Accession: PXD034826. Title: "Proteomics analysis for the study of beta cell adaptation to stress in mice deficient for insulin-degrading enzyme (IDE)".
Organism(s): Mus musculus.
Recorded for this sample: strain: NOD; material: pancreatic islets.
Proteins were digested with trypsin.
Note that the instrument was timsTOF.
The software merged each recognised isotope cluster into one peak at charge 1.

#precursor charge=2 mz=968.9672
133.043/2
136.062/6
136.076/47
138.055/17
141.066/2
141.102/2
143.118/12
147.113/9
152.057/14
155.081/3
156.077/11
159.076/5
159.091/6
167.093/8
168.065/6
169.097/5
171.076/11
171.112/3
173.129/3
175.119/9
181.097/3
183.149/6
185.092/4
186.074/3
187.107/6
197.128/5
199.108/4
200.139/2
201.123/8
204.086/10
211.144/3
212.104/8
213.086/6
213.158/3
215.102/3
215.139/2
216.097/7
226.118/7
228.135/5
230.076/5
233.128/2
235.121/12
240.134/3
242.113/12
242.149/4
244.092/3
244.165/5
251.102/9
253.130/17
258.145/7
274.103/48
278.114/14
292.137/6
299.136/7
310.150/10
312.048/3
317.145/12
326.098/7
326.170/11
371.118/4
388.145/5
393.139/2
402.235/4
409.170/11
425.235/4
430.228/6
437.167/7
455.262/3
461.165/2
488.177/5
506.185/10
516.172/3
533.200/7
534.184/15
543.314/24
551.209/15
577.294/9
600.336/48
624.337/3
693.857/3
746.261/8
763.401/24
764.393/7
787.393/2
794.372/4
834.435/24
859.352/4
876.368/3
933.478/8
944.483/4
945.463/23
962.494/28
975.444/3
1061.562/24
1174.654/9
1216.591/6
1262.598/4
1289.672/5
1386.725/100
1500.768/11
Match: TGDYNPDLVQAYGPGLEK
Est. probability: 0.99
Not ruled out: none in contention
Mods: none
Bonds covered: 13 of 17
From protein: Filamin-B (Flnb, Q80X90)
Protein positions: 640-657
Taxon: Mus musculus
Peptide ends: one end was not made by the enzyme
Residues the ladder does not order: T1-G2, P14-E17
Fragment matches:
m/z 136.076: imm. Y
m/z 141.066: b2-H2O
m/z 143.118: int(GL-CO)
m/z 147.113: y1
m/z 155.081: int(GP)
m/z 159.076: b2
m/z 171.112: int(GL)
m/z 185.092: int(PD-CO)
m/z 200.139: int(VQ-CO)
m/z 212.104: int(NP)
m/z 213.086: int(PD)
m/z 213.158: int(LV)
m/z 228.135: int(VQ)
m/z 258.145: y2-H2O
m/z 274.103: b3
m/z 278.114: int(YN)
m/z 326.170: int(PDL)
m/z 393.139: int(DYN)
m/z 409.170: a4
m/z 437.167: b4
m/z 533.200: b5-H2O
m/z 534.184: b5-NH3
m/z 543.314: y5
m/z 551.209: b5
m/z 600.336: y6
m/z 624.337: int(PDLVQA)
m/z 746.261: b7-NH3
m/z 763.401: y7
m/z 834.435: y8
m/z 859.352: b8-NH3
m/z 876.368: b8
m/z 944.483: y9-H2O
m/z 945.463: y9-NH3
m/z 962.494: y9
m/z 975.444: b9
m/z 1061.562: y10
m/z 1174.654: y11
m/z 1289.672: y12
m/z 1386.725: y13
m/z 1500.768: y14